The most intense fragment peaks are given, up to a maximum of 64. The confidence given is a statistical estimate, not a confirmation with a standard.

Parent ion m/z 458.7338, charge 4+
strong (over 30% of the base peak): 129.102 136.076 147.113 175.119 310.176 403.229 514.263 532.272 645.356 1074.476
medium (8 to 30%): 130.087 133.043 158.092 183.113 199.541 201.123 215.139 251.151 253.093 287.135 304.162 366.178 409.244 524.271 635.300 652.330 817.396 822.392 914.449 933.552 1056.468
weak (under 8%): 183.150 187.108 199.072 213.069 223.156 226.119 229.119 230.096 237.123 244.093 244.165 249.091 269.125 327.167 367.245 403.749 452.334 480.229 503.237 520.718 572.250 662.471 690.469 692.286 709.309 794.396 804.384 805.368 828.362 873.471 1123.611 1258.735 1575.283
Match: C[Carbamidomethyl]PSNLHLHDIIEVER
Confidence in the match: near certain, 99%
Molecular formula: C78H126N24O25S
Share of listed intensity explained: 53%
Protein: long-chain-fatty-acid--CoA ligase (A0A3Q0KJU6)
Position in protein: 239-253
Measured neutral mass: 1830.906 Da
Order taken from the database: C1-L5
Peaks accounted for: a(1) at 133.043; y(1)-NH3 at 158.092; y(1) at 175.119; DI-CO internal at 201.123; LH-CO internal at 223.156; DI internal at 229.119; a(2) at 230.096; LH internal at 251.151; HD internal at 253.093; y(2)-NH3 at 287.135; y(2) at 304.162; LHD internal at 366.178; y(3) at 403.229; b(8) 2+ at 480.229; HLHD internal at 503.237; y(4)-H2O at 514.263; y(4) at 532.272; b(5) at 572.250; y(5) at 645.356; b(6)-NH3 at 692.286; b(6) at 709.309; a(7) at 794.396; b(7)-H2O at 804.384; b(7)-NH3 at 805.368; b(7) at 822.392; y(7) at 873.471; b(9)-H2O at 1056.468; b(9) at 1074.476; y(9) at 1123.611

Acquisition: The sample under study is from Schistosoma mansoni. Experimental condition: material: esophageal fragment; time: adult, 45 days after mouse infection. Proteins were cut into peptides with trypsin.